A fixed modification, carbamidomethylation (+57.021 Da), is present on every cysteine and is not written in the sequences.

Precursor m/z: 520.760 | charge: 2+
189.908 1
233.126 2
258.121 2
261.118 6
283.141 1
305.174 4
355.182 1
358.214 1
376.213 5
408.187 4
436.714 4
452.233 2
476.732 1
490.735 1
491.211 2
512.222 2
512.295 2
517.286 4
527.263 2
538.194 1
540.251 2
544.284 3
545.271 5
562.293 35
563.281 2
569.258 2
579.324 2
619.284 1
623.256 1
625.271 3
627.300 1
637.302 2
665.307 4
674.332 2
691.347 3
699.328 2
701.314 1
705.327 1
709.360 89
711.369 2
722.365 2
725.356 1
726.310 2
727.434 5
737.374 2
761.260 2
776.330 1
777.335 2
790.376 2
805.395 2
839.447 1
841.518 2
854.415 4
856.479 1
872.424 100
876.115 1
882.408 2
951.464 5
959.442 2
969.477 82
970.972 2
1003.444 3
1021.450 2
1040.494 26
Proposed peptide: APYFWAGTK
Estimated confidence: 99%
Modified residues: none; Chemical formula: C52H69N11O12; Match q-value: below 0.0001; Protein match: Glycerol-3-phosphate dehydrogenase (PDIGIT_LOCUS11797, A0A9W4UMG5); Residues: 205-213; Precursor neutral mass: 1039.505 Da; Order not fixed by the main ion series: G7-K9
Peak assignments: internal-WA = 258.121, y3 = 305.174, y6++ = 355.182, y4 = 376.213, internal-PYF = 408.187, y7++ = 436.714, y8-NH3++ = 476.732, y5-H2O = 544.284, y5-NH3 = 545.271, y5 = 562.293, b5 = 665.307, y6-H2O = 691.347, y6 = 709.360, y7-H2O = 854.415, y7 = 872.424, y8-H2O = 951.464, y8 = 969.477

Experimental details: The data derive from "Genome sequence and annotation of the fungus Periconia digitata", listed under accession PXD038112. The sample is from Periconia digitata. Conditions of this sample: strain: Y3 (CNCM I-4278); material: mycelium. The enzyme used for digestion was trypsin. The spectra were recorded on timsTOF Pro.